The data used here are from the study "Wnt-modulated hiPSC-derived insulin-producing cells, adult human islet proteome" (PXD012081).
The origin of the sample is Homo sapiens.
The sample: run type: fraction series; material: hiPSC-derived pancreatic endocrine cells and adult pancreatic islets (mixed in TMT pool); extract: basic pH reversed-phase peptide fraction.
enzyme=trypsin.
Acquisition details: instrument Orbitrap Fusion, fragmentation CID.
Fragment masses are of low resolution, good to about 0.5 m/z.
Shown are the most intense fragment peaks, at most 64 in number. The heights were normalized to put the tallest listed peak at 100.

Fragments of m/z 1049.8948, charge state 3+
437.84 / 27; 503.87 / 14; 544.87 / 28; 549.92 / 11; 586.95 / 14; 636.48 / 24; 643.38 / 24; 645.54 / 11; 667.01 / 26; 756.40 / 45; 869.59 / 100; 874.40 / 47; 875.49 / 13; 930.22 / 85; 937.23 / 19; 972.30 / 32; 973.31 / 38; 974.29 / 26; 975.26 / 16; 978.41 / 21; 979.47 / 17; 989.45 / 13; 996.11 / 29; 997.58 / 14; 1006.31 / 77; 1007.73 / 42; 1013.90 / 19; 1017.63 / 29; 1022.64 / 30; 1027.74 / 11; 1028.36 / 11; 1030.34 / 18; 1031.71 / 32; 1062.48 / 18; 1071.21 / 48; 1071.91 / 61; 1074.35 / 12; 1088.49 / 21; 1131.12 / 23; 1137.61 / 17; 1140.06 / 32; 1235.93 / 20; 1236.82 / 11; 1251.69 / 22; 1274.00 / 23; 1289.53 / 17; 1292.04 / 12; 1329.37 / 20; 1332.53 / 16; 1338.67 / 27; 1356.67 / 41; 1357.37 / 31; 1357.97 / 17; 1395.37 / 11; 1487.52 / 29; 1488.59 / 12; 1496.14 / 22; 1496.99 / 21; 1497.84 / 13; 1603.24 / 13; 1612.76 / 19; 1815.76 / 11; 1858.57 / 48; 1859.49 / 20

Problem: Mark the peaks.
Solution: y(5) = 874.40, y(5)++ = 437.84, y(6) = 989.45, y(7) = 1088.49, y(7)++ = 544.87, y(9) = 1332.53, y(9)++ = 667.01, y(14) = 1858.57, y(14)++ = 930.22, y(16)++ = 1022.64, y(17)++ = 1071.91, y(18)++ = 1140.06, y(22)++ = 1338.67, y(23)++ = 1395.37, b(4) = 643.38, b(5) = 756.40, b(6) = 869.59, b(7) = 1006.31, b(7)++ = 503.87, b(10) = 1289.53, b(10)++ = 645.54, b(15) = 1815.76, b(16)++ = 973.31, b(17)++ = 1030.34, b(19)++ = 1137.61, b(23)++ = 1487.52, y(16)-H2O++ = 1013.90, y(17)-H2O++ = 1062.48, y(18)-H2O++ = 1131.12, a(7) = 978.41, y(5) isotope = 875.49, y(14) isotope = 1859.49

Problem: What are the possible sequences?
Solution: {"[TMT6plex]-EIGNLLHPSVPISNDEDVDNK[TMT6plex]VER": "confident"}

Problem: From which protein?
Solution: Serine--tRNA ligase, cytoplasmic (SARS1, P49591), residues 134 to 157.